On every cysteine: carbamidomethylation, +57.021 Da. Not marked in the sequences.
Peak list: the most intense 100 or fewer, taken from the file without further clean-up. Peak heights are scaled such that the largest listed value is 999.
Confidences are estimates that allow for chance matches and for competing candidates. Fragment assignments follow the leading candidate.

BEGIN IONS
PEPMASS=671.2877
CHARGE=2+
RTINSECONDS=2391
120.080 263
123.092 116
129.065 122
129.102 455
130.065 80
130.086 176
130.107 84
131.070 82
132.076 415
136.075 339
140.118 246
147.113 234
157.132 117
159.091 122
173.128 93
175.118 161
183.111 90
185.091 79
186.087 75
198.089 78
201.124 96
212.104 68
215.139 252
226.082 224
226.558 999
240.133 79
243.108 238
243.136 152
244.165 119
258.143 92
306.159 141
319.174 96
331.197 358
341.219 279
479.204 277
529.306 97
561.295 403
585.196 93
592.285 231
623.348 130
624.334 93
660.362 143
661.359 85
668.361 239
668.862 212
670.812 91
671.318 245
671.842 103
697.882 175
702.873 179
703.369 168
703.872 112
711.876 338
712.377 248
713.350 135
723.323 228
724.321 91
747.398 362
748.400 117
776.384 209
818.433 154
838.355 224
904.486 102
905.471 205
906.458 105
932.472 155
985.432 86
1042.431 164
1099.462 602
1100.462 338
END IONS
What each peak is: y1 at 175.118; y3 at 319.174; y4 at 479.204; y5 at 592.285; y6 at 723.323; y7 at 838.355; y8 at 985.432; y9 at 1042.431; y10 at 1099.462; b2 at 243.108; b2-NH3 at 226.082; immonium F at 120.080; y6 13C at 724.321; y10 13C at 1100.462
Interpretation: NQGGFDMICSGR (confidence 99%)
Formula: C53H84N18O19S2; Calculated monoisotopic mass: 1340.5602 Da; Precursor error: +0.5 ppm; Explained intensity: 24%; Backbone bonds with an ion: 9 of 11; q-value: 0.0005; Precursor neutral mass: 1340.561 Da

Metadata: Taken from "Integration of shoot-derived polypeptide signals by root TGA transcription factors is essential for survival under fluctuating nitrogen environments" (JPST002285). The sample originates from Arabidopsis thaliana. Proteins were subjected to digestion with trypsin. Acquired on Orbitrap Exploris 480 with HCD.